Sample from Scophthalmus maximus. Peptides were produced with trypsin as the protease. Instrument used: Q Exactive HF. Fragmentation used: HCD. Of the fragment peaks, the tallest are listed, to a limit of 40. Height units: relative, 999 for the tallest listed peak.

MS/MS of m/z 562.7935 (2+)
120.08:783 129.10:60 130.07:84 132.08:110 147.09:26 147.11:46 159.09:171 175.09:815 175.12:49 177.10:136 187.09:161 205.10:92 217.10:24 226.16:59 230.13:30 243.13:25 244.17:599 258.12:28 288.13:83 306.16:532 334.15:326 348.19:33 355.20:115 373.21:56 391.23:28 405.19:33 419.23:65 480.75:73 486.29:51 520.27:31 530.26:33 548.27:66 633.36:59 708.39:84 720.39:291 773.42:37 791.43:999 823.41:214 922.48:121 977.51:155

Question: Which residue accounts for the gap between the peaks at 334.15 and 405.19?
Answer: A difference of 71.04 is observed; it matches alanine (A), residue mass 71.04.

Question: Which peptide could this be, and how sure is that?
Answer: FWASFLEPK
Match probability: 99%
Next best: none close

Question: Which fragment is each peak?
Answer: 120.08 = imm F, 129.10 = y1-H2O, 147.11 = y1, 159.09 = imm W, 226.16 = y2-H2O, 230.13 = int WA-CO, 243.13 = int LE, 244.17 = y2, 258.12 = int WA, 306.16 = a2, 334.15 = b2, 348.19 = int SFL, 355.20 = y3-H2O, 373.21 = y3, 405.19 = b3, 419.23 = int ASFL, 480.75 = y8-NH3^2, 486.29 = y4, 633.36 = y5, 720.39 = y6, 773.42 = y7-H2O, 791.43 = y7, 977.51 = y8

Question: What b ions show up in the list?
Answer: b2 and b3.

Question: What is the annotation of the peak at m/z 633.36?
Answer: What appears at m/z 633.36 is y5, namely the last 5 residues (FLEPK), charge 1+.

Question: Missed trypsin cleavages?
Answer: No missed cleavages.

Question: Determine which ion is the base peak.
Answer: The signal at m/z 791.43 corresponds to y7, namely the last 7 residues (ASFLEPK), charge 1+.